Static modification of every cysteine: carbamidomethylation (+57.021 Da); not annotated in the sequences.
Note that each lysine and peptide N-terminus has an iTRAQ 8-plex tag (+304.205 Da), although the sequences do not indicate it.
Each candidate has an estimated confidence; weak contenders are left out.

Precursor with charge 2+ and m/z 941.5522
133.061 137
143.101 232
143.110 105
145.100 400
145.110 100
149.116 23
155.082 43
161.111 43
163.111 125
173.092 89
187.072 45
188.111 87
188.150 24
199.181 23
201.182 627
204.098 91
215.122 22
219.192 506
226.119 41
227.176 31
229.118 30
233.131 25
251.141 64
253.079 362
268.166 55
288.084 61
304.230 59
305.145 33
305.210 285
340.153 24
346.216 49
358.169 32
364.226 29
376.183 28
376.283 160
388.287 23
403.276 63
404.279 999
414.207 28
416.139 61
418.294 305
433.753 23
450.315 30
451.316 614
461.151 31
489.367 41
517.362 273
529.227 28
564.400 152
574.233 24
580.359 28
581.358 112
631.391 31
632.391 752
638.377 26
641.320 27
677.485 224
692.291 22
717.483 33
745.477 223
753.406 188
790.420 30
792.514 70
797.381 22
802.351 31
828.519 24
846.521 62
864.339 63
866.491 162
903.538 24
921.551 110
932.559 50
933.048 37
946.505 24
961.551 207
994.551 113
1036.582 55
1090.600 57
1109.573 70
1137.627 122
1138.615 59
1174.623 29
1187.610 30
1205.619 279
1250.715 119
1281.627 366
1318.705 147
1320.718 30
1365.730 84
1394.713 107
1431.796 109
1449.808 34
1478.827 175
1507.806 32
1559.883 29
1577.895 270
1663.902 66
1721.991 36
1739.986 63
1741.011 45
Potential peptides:
- VLDITDEDLLK - 99%
Modified residues: only the fixed ones; Theoretical neutral mass: 1881.0920 Da; Share of listed intensity explained: 47%; Cleavages seen: 10 of 10; Measured neutral mass: 1881.090 Da; Residues the ladder does not order: none
Fragment assignments: 451.316 = y1 | 564.400 = y2 | 677.485 = y3 | 792.514 = y4 | 921.551 = y5 | 1036.582 = y6 | 1137.627 = y7 | 1250.715 = y8 | 1365.730 = y9 | 1478.827 = y10 | 404.279 = b1 | 517.362 = b2 | 632.391 = b3 | 745.477 = b4 | 846.521 = b5 | 961.551 = b6 | 1090.600 = b7 | 1205.619 = b8 | 1318.705 = b9 | 1431.796 = b10 | 903.538 = y5-H2O | 828.519 = b5-H2O | 1187.610 = b8-H2O | 376.283 = a1 | 489.367 = a2 | 717.483 = a4 | 932.559 = precursor-H2O 2+ | 933.048 = precursor-NH3 2+ | 199.181 = internal LL-CO | 227.176 = internal LL | 229.118 = internal LD | 461.151 = internal TDED | 305.210 = cleaved tag

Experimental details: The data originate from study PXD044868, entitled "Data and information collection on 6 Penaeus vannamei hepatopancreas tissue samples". The origin of the sample is Penaeus vannamei. The sample: material: hepatopancreas; treatment: white spot syndrome virus infection; time: 12 h post infection. Digestion protease: trypsin. MS instrument: Q Exactive HF.